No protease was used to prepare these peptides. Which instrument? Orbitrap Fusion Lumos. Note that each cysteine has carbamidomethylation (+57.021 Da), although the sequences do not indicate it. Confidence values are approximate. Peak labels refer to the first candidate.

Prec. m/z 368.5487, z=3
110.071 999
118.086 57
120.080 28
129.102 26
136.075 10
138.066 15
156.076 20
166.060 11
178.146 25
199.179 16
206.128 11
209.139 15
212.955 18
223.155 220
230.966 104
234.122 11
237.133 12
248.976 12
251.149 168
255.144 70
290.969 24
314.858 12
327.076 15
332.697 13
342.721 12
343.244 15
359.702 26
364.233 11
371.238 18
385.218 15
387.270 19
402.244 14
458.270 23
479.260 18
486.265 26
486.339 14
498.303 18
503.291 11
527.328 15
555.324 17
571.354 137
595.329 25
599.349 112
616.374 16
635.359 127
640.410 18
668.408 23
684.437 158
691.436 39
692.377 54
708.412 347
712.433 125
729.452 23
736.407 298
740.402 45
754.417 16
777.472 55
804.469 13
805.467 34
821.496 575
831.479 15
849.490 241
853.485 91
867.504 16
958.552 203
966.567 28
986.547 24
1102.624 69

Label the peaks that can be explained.
118.086: y1+; 754.417: y6+; 853.485: y7+; 966.567: y8+; 251.149: b2+; 986.547: b8+; 486.265: y4-H2O+; 599.349: y5-H2O+; 736.407: y6-H2O+; 223.155: a2+; 958.552: a8+; 209.139: VH-CO internal; 237.133: VH internal; 110.071: Imm-H

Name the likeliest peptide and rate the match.
HLVHLRETV, 98%

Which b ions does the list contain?
b2 and b8.

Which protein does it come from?
PPE family protein (J8J21_20365, A0ABD4Q4Q5, Mycobacterium tuberculosis), residues 56 to 64; it is shared, with other genes numbering 1.

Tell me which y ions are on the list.
y1, y6, y7 and y8.

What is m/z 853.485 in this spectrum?
The ion at m/z 853.485 is y7+, corresponding to the last 7 residues (VHLRETV), charge 1+.